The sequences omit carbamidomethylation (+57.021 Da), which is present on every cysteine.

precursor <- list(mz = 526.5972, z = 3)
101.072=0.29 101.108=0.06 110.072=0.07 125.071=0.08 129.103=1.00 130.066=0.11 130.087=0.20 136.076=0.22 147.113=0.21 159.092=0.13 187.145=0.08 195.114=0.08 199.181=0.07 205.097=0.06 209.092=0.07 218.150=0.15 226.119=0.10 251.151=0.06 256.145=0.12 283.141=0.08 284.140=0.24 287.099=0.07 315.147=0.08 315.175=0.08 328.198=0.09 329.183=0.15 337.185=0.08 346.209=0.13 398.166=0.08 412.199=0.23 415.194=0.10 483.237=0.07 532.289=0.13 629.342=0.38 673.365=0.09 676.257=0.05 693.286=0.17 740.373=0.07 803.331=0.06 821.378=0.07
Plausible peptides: {"KGNDYDKQPWQAK": "99%"}
Mods: none
Formula: C70H104N20O22
Monoisotopic mass: 1576.7634 Da
Error: +4.0 ppm
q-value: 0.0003
Protein match: Complement factor B (CFB, A0A3Q2IDD2)
Observed mass: 1576.770 Da
Annotation:
129.103: y1-H2O
629.342: y5
101.072: Q immonium
284.140: internal-PW
412.199: internal-QPW
136.076: Y immonium
147.113: y1
130.087: y1-NH3
693.286: b6
218.150: y2
329.183: y3-NH3
159.092: W immonium
346.209: y3
532.289: y4
256.145: internal-PW-CO
415.194: b4
226.119: internal-QP
328.198: y3-H2O
315.147: internal-WQ
315.175: y5^2
283.141: b3-NH3
398.166: b4-NH3
287.099: internal-GND
740.373: y6-NH3
821.378: b7
483.237: internal-PWQA
101.108: a1
676.257: b6-NH3

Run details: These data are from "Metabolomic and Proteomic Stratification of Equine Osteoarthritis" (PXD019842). Origin (species): Equus caballus. Experimental condition: material: synovial fluid; extract: native (no depletion). The peptides come from proteins digested with trypsin. Data acquired on Q Exactive.